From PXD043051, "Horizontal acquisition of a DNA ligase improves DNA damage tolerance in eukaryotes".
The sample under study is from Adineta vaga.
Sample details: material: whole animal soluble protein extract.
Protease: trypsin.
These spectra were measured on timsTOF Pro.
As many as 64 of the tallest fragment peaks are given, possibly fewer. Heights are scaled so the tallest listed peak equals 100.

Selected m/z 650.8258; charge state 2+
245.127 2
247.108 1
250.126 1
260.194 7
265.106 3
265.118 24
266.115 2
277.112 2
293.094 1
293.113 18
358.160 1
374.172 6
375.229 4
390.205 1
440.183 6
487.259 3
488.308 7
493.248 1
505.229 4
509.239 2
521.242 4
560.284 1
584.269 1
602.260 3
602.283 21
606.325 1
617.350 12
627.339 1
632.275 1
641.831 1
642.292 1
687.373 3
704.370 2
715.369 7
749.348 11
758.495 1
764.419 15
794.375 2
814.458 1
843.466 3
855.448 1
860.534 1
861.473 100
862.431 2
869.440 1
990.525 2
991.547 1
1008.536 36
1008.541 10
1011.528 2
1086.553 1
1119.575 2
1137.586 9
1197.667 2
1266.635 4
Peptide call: YEFPFEIDLK
Assignment confidence: 0.99
Other possibilities: none
Modifications: none | Precursor error: -1.3 ppm | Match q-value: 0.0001 | Protein match: USP domain-containing protein (EDS130_LOCUS29627, A0A815CCW7) | Protein positions: 276-285 | Measured neutral mass: 1299.637 Da
Ion assignments: 861.473 y7 | 265.118 a2 | 602.283 internal PFEID | 293.113 b2 | 764.419 y6 | 617.350 y5 | 1008.541 y8 | 1137.586 y9 | 715.369 internal PFEIDL | 488.308 y4 | 260.194 y2 | 374.172 internal EFP | 440.183 b3 | 505.229 internal FEID | 375.229 y3 | 521.242 internal EFPF | 487.259 internal PFEI | 843.466 y7-H2O | 1119.575 y9-H2O | 990.525 y8-H2O | 245.127 internal FP | 358.160 internal EID | 560.284 y9-H2O++ | 390.205 internal FEI